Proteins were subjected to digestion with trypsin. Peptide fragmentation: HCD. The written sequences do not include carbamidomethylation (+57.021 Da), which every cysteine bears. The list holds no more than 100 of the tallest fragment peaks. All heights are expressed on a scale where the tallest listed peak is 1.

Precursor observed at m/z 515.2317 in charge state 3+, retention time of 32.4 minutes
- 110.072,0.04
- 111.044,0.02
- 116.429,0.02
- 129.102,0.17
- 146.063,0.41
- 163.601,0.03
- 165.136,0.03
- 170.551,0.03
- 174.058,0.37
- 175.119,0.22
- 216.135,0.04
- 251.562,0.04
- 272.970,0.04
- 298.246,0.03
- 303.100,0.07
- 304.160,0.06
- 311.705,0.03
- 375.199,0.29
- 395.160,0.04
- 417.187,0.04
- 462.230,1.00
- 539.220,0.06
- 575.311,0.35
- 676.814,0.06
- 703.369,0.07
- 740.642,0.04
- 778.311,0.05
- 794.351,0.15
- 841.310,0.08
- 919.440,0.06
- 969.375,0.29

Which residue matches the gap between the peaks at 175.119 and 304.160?
The step is 129.041; glutamate (E) has residue mass 129.043 and matches it.

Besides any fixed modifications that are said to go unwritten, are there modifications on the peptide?
Yes, acetylation on the N-terminus.

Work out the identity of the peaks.
110.072	H immonium
146.063	a1
174.058	b1
175.119	y1
303.100	b2
304.160	y2
375.199	y3
462.230	y4
575.311	y5
676.814	y12-H2O++
703.369	y6
841.310	b7
919.440	y8
969.375	b8

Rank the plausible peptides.
(+42.01)-MEANHSEQLSAER
Probability correct: 99%